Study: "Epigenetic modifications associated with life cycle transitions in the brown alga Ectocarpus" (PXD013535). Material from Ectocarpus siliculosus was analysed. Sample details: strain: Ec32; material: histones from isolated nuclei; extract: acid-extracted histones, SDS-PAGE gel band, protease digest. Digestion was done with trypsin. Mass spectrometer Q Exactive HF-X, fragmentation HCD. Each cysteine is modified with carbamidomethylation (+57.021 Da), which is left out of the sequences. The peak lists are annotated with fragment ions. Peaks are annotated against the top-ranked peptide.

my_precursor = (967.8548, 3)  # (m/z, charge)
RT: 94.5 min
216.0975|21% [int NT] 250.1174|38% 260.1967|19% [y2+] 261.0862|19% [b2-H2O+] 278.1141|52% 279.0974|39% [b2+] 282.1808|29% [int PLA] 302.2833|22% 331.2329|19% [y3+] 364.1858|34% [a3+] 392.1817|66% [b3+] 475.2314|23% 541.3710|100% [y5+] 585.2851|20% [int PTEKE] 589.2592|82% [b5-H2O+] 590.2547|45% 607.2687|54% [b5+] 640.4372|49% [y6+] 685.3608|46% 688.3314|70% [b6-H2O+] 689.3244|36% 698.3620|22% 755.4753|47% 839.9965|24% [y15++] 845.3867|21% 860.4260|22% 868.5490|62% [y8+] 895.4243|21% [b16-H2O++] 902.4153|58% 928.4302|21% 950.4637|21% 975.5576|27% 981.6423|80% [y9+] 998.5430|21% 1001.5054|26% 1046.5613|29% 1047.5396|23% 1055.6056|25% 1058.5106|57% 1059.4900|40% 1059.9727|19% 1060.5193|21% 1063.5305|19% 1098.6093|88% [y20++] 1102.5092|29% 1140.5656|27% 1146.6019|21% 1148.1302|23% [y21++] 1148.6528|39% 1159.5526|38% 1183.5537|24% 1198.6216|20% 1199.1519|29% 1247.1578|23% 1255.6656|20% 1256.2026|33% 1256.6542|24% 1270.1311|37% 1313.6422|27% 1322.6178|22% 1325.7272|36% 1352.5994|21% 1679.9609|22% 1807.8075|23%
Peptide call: [Formyl]-SYLNTVSNTTNPTEKEIIIDVPLALK
Conf.: moderate
Other contenders: S[Formyl]YLNTVSNTTNPTEKEIIIDVPLALK, very low
Too few site-determining ions to place the modification firmly.
From protein: Photosystem I reaction center subunit III (psaF, D1J7A8); Position in protein: 159-184; Taxon: Ectocarpus siliculosus